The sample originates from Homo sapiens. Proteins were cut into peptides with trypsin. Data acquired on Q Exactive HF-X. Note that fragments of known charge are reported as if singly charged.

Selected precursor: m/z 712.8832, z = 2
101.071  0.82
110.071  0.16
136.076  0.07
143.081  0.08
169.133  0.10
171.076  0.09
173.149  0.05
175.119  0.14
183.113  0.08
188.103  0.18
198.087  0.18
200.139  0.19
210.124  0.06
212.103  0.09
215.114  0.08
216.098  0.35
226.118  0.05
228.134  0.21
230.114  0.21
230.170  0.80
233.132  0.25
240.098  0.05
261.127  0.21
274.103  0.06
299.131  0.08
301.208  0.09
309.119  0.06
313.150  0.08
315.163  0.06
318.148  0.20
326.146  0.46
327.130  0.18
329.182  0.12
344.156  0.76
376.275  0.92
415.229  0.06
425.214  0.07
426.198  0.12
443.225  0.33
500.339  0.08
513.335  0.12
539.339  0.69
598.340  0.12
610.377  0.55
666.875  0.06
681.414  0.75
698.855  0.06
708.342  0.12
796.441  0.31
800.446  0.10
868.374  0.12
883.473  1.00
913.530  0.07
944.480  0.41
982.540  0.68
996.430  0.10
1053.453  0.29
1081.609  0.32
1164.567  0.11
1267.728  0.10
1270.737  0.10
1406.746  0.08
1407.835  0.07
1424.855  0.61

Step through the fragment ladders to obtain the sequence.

For the precursor at m/z 712.8832 in charge state 2+, the neutral mass is 1423.752 Da.

The y-ion series, read from the C-terminus, with a start of 19.018 (water plus a proton):
y1 376.275: +357.257 = K(+229.16)
y2 539.339: +163.064 = Y
y3 610.377: +71.038 = A
y4 681.414: +71.037 = A
y5 796.441: +115.027 = D
y6 883.473: +87.032 = S
y7 982.540: +99.067 = V
y8 1081.609: +99.069 = V
Remaining mass between the last y ion and MH+: 343.15 = a gap (residues unknown)

b ions read from the N-terminal end; the starting point is a proton (1.007):
b2 216.098: +215.091 = a gap that may be N + T, or Q + S (this step gives no order)
b3 344.156: +128.058 = Q
b4 443.225: +99.069 = V

The steps fix (215.091 Da)QVVSDAAYK(tmt), where a mass stands for residues that they leave open.

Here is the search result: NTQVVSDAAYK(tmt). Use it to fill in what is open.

Gap 215.091 -> NT (215.091)
The whole peptide comes to 1423.751 Da, against 1423.752 measured.

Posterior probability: 0.99
Annotation:
* 376.275 = y1
* 539.339 = y2
* 610.377 = y3
* 681.414 = y4
* 796.441 = y5
* 883.473 = y6
* 982.540 = y7
* 1081.609 = y8
* 216.098 = b2
* 344.156 = b3
* 443.225 = b4
* 198.087 = b2-H2O
* 326.146 = b3-H2O
* 327.130 = b3-NH3
* 425.214 = b4-H2O
* 426.198 = b4-NH3
* 188.103 = a2
* 415.229 = a4
* 143.081 = int(AA)
* 200.139 = int(QV-CO)
* 212.103 = int(TQ-H2O)
* 228.134 = int(QV)
* 230.114 = int(TQ)
* 274.103 = int(SDA)
* 329.182 = int(TQV)
* 101.071 = imm. Q
* 136.076 = imm. Y
* 230.170 = tag ion